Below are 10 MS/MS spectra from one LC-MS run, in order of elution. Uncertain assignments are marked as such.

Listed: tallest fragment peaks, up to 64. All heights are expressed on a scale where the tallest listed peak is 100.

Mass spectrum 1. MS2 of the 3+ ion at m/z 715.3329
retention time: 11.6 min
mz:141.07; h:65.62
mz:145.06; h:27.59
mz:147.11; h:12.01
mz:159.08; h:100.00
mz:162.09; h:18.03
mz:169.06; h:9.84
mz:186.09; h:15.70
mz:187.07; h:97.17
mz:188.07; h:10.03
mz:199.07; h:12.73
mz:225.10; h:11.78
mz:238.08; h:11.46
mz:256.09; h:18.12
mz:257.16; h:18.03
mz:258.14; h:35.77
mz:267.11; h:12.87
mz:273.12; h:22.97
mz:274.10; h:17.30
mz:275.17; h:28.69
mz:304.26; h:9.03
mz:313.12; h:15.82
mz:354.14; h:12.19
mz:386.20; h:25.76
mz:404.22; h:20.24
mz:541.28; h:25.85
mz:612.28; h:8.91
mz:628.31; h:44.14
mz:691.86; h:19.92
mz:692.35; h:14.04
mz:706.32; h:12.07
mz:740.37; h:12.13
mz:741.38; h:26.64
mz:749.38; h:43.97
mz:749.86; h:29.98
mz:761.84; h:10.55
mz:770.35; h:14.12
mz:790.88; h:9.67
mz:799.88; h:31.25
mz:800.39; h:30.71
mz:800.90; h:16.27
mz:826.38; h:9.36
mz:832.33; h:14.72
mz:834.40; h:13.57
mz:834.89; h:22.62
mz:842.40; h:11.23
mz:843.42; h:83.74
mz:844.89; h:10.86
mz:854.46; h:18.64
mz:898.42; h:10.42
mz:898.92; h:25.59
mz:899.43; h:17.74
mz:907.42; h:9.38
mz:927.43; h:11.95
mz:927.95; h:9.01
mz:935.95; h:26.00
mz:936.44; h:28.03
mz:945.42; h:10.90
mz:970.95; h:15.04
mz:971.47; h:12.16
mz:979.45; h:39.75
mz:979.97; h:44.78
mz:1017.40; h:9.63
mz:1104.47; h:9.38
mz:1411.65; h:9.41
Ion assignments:
  159.08 a2
  187.07 b2
  843.42 y14²⁺
  628.31 y5
  749.38 y12²⁺
  979.45 y17²⁺
  258.14 y2-NH3
  799.88 y13²⁺
  275.17 y2
  145.06 internal-SG
  741.38 y6
  935.95 y16²⁺
  541.28 y4
  386.20 y3-H2O
  898.92 y15-NH3²⁺
  273.12 internal-SGQ
  834.89 y14-NH3²⁺
  404.22 y3
  691.86 y11²⁺
  854.46 y7
  256.09 b3-H2O
  257.16 y2-H2O
  274.10 b3
  313.12 b4-H2O
  186.09 internal-GQ
  970.95 y17-NH3²⁺
  834.40 y14-H2O²⁺
  354.14 internal-SHE
  740.37 y12-H2O²⁺
  147.11 y1
  927.43 y16-NH3²⁺
  225.10 internal-SH
  898.42 y15-H2O²⁺
  188.07 b2 iso1
  169.06 b2-H2O
  790.88 y13-H2O²⁺
  907.42 y15²⁺
Leading candidate: GESGQSTN(deam)REQDLLSHEQK
Probability: 80%
Other candidates: GESGQSTNREQ(deam)DLLSHEQK (confidence 15%)
Protein: Semenogelin-1 (SEMG1, P04279)
Taxon: Homo sapiens
Measured neutral mass: 2142.977 Da

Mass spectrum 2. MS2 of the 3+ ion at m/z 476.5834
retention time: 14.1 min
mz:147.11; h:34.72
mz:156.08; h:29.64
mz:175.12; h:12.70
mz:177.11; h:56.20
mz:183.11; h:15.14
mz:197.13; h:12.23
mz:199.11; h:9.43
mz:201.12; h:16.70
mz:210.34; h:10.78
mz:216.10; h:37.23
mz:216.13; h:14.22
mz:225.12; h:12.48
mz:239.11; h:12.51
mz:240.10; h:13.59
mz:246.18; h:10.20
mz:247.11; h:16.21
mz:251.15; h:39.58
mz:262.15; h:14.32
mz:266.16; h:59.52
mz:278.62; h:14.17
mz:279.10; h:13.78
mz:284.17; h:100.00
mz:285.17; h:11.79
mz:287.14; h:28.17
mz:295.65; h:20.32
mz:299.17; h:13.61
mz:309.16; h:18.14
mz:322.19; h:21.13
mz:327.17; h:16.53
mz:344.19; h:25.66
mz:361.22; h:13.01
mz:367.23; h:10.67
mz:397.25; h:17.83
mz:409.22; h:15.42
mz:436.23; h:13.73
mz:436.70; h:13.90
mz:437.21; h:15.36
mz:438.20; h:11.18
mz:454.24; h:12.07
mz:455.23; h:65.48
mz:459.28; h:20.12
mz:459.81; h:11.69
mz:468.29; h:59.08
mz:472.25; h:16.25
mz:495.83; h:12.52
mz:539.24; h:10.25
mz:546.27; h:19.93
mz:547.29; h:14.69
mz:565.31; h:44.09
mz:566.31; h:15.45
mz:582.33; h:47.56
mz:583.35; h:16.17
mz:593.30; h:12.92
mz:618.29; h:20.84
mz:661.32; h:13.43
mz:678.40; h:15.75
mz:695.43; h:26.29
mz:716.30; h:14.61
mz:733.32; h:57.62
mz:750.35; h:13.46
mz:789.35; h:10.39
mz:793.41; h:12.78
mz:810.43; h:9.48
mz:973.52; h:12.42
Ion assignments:
  284.17 y2
  455.23 b4
  266.16 y2-H2O
  468.29 y4
  733.32 b6
  582.33 y5
  565.31 y5-NH3
  251.15 internal-LH
  147.11 y1
  695.43 y6
  322.19 internal-ALH
  618.29 b5
  309.16 b3-H2O
  397.25 y3
  327.17 b3
  678.40 y6-NH3
  437.21 b4-H2O
  716.30 b6-NH3
  216.13 b2
  279.10 internal-YD
  299.17 a3
  240.10 internal-Q(-nh3)Q
  793.41 y7-NH3
  973.52 y8
  438.20 b4-NH3
  199.11 b2-NH3
Leading candidate: KSQ(-nh3)QYDLNALHK
Probability: 50%
Other candidates: KSQQ(-nh3)YDLNALHK (confidence 25%); none of these (confidence 25%)
Measured neutral mass: 1426.728 Da

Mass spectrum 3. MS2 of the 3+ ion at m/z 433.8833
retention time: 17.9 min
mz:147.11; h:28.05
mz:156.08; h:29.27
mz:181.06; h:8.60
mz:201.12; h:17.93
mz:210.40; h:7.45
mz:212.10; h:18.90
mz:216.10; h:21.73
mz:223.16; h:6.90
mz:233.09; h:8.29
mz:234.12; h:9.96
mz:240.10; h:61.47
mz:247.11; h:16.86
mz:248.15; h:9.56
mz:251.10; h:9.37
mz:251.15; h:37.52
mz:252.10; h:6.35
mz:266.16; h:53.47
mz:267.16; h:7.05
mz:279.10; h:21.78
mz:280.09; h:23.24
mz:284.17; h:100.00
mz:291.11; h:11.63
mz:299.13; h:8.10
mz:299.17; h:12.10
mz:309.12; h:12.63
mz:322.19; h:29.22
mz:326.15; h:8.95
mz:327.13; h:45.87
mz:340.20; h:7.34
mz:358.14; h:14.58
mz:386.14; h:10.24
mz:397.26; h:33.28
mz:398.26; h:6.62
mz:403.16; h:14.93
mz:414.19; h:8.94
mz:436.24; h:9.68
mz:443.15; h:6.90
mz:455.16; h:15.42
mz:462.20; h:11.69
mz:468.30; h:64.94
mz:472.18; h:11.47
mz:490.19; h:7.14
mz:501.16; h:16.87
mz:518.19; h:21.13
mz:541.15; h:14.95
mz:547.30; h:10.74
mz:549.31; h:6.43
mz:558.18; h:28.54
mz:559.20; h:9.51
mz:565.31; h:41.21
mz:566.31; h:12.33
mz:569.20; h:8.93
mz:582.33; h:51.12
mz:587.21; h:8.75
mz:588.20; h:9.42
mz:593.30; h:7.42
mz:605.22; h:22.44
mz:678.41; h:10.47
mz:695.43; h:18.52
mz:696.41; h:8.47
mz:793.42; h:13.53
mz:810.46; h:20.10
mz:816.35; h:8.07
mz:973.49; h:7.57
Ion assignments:
  284.17 y2
  468.30 y4
  240.10 internal-QQ(-nh3)
  582.33 y5
  327.13 b3
  565.31 y5-NH3
  251.15 internal-LH
  397.26 y3
  322.19 internal-ALH
  147.11 y1
  605.22 b5
  279.10 internal-YD
  216.10 b2
  518.19 internal-QQ(-nh3)YD
  810.46 y7
  212.10 internal-QQ(-nh3)-CO
  695.43 y6
  403.16 internal-QQ(-nh3)Y
  793.42 y7-NH3
  309.12 b3-H2O
  299.17 internal-LNA
  462.20 a4
  472.18 b4-H2O
  678.41 y6-NH3
  588.20 b5-NH3
  251.10 internal-YD-CO
  587.21 b5-H2O
  299.13 a3
  973.49 y8
  490.19 b4
  223.16 internal-LH-CO
Leading candidate: SQQ(-nh3)YDLNALHK
Probability: 65%
Other candidates: SQ(-nh3)QYDLNALHK (confidence 10%); none of these (confidence 25%)
Measured neutral mass: 1298.628 Da

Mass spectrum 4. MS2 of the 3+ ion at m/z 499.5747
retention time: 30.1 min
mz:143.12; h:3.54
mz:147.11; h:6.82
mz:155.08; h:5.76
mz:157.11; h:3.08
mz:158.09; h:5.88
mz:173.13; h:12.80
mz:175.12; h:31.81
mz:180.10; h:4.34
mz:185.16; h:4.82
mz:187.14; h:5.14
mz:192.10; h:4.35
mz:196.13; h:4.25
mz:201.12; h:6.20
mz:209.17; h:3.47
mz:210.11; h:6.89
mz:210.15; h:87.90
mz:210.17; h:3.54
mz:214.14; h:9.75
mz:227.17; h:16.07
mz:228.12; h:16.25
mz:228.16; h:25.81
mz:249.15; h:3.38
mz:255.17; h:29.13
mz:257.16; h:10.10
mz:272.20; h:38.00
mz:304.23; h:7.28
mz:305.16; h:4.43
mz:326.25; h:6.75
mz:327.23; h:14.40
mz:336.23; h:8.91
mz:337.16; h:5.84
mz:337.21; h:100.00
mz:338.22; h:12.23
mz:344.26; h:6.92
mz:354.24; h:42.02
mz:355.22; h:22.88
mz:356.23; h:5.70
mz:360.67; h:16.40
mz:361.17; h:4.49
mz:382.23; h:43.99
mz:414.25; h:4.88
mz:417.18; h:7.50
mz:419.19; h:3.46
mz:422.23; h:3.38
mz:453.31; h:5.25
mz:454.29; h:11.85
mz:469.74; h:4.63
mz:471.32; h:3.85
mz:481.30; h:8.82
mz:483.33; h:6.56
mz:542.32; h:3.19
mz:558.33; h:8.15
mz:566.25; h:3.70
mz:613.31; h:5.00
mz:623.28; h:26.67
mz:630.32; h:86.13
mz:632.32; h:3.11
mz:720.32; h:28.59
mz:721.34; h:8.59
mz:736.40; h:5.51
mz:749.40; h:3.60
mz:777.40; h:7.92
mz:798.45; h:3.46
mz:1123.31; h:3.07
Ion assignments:
  630.32 b6
  175.12 y1
  720.32 y6
  623.28 y5
  360.67 y6²⁺
  777.40 b7
  417.18 internal-DFPG
  158.09 b3²⁺
  613.31 b6-NH3
  414.25 b4
  566.25 y4
  749.40 a7
  419.19 y3
  249.15 b5-H2O²⁺
  157.11 y1-H2O
Leading candidate: RGTVTDFPGFDER
Probability: 99%
Other candidates: none
Mods: none
Theoretical neutral mass: 1495.7056 Da
Protein: Annexin A5 (ANXA5, P08758)
Taxon: Homo sapiens
Measured neutral mass: 1495.702 Da

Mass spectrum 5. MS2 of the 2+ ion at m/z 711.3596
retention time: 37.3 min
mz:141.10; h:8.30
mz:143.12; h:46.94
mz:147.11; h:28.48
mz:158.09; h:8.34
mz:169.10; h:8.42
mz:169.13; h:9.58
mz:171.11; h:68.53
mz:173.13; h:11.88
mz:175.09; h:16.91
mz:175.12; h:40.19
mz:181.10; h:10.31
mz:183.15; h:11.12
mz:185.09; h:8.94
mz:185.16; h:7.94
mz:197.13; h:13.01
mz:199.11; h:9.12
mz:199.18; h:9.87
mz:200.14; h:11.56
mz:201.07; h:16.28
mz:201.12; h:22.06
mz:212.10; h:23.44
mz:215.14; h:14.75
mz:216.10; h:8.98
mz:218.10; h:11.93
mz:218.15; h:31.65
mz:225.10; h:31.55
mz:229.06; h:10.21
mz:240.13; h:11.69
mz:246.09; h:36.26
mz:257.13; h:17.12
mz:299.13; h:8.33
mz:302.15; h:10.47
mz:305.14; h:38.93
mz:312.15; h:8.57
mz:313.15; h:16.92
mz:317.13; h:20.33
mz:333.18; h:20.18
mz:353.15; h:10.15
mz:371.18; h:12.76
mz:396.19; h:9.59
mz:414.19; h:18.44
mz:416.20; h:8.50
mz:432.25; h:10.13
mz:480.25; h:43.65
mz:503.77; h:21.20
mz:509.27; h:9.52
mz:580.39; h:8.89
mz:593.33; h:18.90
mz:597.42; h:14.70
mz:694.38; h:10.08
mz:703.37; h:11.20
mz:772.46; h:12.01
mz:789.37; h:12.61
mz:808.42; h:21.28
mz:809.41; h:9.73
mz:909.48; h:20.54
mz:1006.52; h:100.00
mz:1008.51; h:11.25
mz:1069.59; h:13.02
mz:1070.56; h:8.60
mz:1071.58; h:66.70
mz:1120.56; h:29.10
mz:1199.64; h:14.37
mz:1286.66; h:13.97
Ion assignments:
  1006.52 y9
  171.11 b2
  143.12 a2
  480.25 y4
  246.09 internal-MN
  218.15 y2
  1120.56 y10
  147.11 y1
  212.10 internal-NP
  201.12 y2-NH3
  808.42 y7
  503.77 y9²⁺
  909.48 y8
  333.18 y3
  593.33 y5
  313.15 internal-NPT
  215.14 internal-TI
  218.10 internal-MN-CO
  200.14 y2-H2O
  302.15 b3
  181.10 internal-PT-H2O
  694.38 y6
  199.11 internal-PT
  216.10 internal-TN
  416.20 b4
Leading candidate: VAMNPTNTIFDAK
Probability: 99%
Other candidates: none
Mods: none
Theoretical neutral mass: 1420.7021 Da
Protein: Heat shock-related 70 kDa protein 2 (HSPA2, P54652)
Taxon: Homo sapiens
Measured neutral mass: 1420.705 Da

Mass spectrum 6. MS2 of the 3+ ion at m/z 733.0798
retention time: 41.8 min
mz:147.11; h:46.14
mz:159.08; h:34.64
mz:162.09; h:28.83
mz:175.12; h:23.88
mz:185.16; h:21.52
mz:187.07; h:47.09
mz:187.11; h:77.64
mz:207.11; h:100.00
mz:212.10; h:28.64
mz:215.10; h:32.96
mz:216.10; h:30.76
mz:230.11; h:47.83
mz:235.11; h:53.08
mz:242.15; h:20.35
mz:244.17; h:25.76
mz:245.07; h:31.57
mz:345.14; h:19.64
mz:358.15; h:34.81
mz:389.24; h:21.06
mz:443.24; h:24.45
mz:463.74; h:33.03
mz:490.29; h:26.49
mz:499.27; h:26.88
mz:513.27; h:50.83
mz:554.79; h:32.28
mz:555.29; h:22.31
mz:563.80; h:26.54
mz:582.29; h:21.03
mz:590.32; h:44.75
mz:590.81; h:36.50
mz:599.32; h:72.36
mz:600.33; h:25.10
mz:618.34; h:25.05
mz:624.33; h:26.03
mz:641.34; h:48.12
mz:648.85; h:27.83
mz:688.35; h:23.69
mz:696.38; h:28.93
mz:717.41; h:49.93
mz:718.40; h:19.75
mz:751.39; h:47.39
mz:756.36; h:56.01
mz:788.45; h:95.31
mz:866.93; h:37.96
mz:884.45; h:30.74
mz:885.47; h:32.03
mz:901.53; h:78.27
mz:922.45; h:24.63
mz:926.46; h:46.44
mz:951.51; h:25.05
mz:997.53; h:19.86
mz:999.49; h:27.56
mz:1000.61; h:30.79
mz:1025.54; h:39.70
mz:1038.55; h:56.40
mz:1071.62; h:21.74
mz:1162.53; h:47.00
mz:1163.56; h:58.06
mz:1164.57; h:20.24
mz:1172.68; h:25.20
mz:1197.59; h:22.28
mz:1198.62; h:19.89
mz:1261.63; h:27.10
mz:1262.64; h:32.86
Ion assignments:
  788.45 y7
  901.53 y8
  599.32 b11²⁺
  513.27 b9²⁺
  717.41 y6
  926.46 b8
  147.11 y1
  590.32 b11-H2O²⁺
  1025.54 b9
  590.81 b11-NH3²⁺
  463.74 b8²⁺
  554.79 b10-H2O²⁺
  1000.61 y9
  696.38 b13-H2O²⁺
  648.85 b12²⁺
  563.80 b10²⁺
  490.29 y4
  1172.68 y11
  600.33 y5-H2O
  618.34 y5
  555.29 b10-NH3²⁺
  389.24 y3
Leading candidate: KSVRPNDEVTAVLAVQTELK
Probability: 99%
Other candidates: none
Mods: none
Theoretical neutral mass: 2196.2114 Da
Protein: Prolactin-inducible protein (PIP, P12273)
Taxon: Homo sapiens
Measured neutral mass: 2196.218 Da

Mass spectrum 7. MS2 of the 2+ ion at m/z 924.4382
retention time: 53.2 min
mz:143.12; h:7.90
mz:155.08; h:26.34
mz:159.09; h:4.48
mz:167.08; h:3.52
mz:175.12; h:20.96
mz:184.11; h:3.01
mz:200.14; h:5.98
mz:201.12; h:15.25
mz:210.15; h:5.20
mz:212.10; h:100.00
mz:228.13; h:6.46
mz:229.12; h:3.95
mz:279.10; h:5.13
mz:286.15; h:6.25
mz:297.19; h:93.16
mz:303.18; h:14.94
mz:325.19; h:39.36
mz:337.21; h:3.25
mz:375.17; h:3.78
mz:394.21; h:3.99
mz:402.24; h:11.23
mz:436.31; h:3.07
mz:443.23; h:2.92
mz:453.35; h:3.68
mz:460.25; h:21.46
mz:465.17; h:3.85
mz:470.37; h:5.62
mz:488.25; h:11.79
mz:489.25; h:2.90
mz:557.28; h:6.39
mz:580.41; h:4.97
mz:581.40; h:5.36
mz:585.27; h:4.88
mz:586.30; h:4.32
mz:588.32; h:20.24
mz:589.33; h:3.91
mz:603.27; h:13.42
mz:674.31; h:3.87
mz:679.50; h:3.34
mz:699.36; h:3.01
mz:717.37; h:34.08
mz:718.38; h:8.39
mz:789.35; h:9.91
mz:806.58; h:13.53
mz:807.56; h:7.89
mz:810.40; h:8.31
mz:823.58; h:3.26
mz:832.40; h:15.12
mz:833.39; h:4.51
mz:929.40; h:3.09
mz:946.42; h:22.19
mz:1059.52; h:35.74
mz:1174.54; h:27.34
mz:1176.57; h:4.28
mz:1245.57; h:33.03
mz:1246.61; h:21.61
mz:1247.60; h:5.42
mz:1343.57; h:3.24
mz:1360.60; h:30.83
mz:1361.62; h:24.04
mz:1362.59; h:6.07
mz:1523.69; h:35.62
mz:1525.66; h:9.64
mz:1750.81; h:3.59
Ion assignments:
  212.10 b3
  297.19 a4
  325.19 b4
  1059.52 y8
  1523.69 y12
  717.37 y5
  1245.57 y10
  1360.60 y11
  1174.54 y9
  155.08 b2
  946.42 y7
  460.25 a5
  175.12 y1
  588.32 y4
  201.12 internal-DL-CO
  832.40 y6
  303.18 y2
  603.27 b6
  488.25 b5
  402.24 y3
  789.35 b8
  228.13 internal-LN
  286.15 y2-NH3
  279.10 internal-YD
  585.27 b6-H2O
  159.09 imm. W
  229.12 internal-DL
  674.31 b7
  1750.81 y15
  1343.57 y11-NH3
  929.40 y7-NH3
  699.36 y5-H2O
  184.11 a3
Leading candidate: PGGIYDADLNDEWVQR
Probability: 99%
Other candidates: none
Mods: none
Theoretical neutral mass: 1846.8486 Da
Protein: Cystatin-S (CST4, P01036)
Taxon: Homo sapiens
Measured neutral mass: 1846.862 Da

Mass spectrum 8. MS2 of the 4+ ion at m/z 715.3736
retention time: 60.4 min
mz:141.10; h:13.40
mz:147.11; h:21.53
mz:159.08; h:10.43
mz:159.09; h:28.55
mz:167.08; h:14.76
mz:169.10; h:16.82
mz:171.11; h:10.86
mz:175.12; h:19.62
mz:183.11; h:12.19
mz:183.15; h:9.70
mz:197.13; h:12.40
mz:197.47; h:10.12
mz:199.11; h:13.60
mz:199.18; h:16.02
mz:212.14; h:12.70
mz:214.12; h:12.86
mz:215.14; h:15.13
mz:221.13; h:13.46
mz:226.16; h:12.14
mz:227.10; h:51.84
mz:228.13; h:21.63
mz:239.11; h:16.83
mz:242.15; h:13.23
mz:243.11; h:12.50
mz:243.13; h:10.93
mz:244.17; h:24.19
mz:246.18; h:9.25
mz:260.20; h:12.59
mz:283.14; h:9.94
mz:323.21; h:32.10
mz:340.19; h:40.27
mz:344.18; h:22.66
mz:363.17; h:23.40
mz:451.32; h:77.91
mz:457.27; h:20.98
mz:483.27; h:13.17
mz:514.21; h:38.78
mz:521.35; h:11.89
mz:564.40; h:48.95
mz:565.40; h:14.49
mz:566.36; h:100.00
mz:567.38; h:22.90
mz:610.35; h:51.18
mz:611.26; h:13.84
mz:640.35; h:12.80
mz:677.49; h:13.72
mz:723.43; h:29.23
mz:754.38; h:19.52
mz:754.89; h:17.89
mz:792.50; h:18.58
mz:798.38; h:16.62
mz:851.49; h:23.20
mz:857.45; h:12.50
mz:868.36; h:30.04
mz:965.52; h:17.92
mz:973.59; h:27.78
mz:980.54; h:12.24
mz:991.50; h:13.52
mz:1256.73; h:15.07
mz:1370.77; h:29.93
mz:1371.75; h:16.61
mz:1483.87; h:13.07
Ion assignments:
  566.36 y5
  340.19 internal-PEL
  514.21 b4
  323.21 internal-PPK
  1370.77 y13
  973.59 y8
  244.17 y2
  228.13 internal-LGG
  147.11 y1
  239.11 b2
  1256.73 y11
  611.26 b5
  1483.87 y14
  226.16 y2-H2O
Leading candidate: THTC(pam)PPC(cam)PAPELLGGPSVFLFPPKPK
Probability: 40%
Other candidates: none of these (confidence 60%)
Measured neutral mass: 2857.465 Da

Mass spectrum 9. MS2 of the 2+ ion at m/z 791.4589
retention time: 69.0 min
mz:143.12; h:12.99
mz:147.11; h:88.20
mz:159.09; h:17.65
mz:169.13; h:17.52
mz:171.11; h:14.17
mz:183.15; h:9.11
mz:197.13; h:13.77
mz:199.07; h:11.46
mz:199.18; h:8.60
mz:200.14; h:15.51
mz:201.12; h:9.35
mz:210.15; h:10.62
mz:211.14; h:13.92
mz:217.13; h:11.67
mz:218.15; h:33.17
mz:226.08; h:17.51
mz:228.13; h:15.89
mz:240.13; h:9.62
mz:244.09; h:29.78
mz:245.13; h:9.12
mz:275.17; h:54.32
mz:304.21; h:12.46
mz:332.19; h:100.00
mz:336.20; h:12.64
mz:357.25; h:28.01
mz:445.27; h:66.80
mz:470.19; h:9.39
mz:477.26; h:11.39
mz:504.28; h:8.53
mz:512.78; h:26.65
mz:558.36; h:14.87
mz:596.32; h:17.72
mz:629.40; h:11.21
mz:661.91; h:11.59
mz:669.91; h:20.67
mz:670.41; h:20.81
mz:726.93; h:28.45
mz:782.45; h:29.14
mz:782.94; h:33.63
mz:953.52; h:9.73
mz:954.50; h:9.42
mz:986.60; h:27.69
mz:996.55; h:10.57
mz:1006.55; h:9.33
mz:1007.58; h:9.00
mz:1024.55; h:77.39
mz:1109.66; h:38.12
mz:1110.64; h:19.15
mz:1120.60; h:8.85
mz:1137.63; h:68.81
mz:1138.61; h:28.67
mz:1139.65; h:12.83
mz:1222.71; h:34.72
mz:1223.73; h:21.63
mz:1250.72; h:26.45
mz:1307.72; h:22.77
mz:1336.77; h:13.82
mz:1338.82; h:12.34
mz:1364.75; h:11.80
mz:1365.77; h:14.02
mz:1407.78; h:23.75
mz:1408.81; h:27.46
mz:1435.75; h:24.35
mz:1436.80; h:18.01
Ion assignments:
  332.19 y4
  147.11 y1
  1024.55 b9
  1137.63 b10
  445.27 y5
  275.17 y3
  782.94 prec-NH3²⁺
  218.15 y2
  244.09 b2
  782.45 prec-H2O²⁺
  726.93 y14²⁺
  986.60 y10
  512.78 b9²⁺
  1250.72 b11
  670.41 y13²⁺ iso1
  669.91 y13²⁺
  596.32 b5
  169.13 internal-PV-CO
  226.08 b2-H2O
  228.13 internal-LGG
  200.14 y2-H2O
  558.36 y6
  171.11 internal-LG
  1336.77 a13
  197.13 internal-PV
  143.12 internal-LG-CO
  1338.82 y13
  1364.75 b13
  217.13 internal-PF-CO
  477.26 b8²⁺
  629.40 y7
  953.52 b8
  201.12 y2-NH3
  1006.55 b9-H2O
  245.13 internal-PF
  1120.60 b10-NH3
  504.28 b9-NH3²⁺
Leading candidate: ENPVRPFLAILGGAK
Probability: 99%
Other candidates: none
Mods: none
Theoretical neutral mass: 1580.9039 Da
Protein: Phosphoglycerate kinase 2 (PGK2, P07205)
Taxon: Homo sapiens
Measured neutral mass: 1580.903 Da

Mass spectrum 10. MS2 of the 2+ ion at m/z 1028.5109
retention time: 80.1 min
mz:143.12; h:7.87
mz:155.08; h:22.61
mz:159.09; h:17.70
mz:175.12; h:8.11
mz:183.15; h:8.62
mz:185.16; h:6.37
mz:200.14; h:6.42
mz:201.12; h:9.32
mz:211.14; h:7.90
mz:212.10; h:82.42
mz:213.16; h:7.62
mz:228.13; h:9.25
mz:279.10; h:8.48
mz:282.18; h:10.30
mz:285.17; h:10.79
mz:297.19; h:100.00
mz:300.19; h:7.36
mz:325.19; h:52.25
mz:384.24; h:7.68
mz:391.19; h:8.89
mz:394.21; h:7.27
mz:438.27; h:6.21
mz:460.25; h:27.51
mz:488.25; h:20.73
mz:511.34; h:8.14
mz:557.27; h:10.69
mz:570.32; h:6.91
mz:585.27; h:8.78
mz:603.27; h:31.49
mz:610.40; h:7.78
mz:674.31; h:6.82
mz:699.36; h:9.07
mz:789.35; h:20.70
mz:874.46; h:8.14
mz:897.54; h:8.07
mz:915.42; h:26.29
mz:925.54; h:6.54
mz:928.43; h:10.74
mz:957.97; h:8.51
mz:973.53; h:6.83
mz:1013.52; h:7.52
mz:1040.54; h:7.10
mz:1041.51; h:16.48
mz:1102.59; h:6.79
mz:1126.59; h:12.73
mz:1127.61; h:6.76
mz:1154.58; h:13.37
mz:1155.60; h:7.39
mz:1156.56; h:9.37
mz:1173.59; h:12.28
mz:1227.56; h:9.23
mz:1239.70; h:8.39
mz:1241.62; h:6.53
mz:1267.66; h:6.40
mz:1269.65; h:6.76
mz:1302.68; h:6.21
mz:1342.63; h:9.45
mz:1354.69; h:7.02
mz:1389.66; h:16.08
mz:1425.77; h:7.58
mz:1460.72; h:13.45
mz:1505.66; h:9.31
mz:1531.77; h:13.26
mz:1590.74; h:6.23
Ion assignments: -
Leading candidate: not identified
Measured neutral mass: 2055.007 Da

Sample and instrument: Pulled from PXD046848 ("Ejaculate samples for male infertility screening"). The sample comes from Homo sapiens. Recorded for this sample: material: whole ejaculate; clinical group: healthy normozoospermic fertile. Digestion was done with trypsin. Source instrument: Q Exactive HF.